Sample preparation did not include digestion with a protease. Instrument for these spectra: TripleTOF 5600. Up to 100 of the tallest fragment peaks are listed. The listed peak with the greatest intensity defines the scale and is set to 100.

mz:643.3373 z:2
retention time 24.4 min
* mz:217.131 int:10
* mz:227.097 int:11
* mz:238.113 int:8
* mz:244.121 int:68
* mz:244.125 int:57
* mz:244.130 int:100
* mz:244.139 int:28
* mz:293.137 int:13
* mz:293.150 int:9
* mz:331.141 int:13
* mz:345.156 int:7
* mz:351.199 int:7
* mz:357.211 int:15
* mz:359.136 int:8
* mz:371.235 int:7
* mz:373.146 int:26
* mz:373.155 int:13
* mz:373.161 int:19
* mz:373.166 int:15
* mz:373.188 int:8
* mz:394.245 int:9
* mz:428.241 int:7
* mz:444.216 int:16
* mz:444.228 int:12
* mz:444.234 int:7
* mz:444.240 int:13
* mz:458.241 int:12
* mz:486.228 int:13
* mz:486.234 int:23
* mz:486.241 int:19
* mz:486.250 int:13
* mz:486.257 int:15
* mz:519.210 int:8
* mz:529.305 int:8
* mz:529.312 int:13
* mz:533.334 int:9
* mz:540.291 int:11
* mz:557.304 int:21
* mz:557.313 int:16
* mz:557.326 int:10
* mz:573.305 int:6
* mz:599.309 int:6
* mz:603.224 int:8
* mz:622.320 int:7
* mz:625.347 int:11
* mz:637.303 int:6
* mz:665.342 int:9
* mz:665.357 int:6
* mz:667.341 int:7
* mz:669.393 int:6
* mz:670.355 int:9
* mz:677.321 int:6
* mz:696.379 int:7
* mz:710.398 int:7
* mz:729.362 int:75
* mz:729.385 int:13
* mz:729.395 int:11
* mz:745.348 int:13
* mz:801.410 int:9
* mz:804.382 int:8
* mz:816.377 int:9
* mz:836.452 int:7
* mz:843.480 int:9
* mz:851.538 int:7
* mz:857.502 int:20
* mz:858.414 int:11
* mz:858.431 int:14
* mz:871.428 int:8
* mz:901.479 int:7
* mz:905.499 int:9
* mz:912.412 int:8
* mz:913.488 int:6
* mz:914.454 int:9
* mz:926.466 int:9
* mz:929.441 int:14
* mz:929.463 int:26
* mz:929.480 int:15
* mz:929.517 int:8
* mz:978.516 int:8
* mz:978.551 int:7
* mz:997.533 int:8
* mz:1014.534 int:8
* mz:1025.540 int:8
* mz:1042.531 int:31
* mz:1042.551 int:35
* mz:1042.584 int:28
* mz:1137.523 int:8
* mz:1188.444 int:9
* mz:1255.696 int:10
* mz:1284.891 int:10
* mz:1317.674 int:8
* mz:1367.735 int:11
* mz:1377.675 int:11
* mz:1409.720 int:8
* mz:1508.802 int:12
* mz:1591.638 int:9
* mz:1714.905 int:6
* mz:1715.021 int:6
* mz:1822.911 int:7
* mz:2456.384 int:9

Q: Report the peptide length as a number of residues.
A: Residues: 12.

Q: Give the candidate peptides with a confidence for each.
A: LMQALPM[+15.9949]GALPQ [near certain]

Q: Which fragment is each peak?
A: 217.131 a2 | 227.097 y2-NH3 | 244.130 y2 | 331.141 int(MQA) | 357.211 y3 | 373.155 int(PM[+15.9949]GA) | 373.188 b3 | 428.241 y4 | 444.228 b4 | 486.241 int(PM[+15.9949]GAL) | 529.312 a5 | 540.291 b5-NH3 | 557.313 b5 | 665.357 y7-CH4SO | 729.362 y7 | 801.410 b7 | 858.414 b8 | 912.412 b9-NH3 | 913.488 y9 | 929.463 b9 | 978.551 b10-CH4SO | 1025.540 b10-NH3 | 1042.551 b10

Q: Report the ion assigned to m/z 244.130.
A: You are looking at y2 at m/z 244.130, which corresponds to the last 2 residues (PQ), charge 1+.

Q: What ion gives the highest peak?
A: The signal at m/z 244.130 is annotated y2: the last 2 residues (PQ), charge 1+.

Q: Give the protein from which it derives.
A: HLA class II histocompatibility antigen gamma chain (CD74, P04233), residues 114 to 125.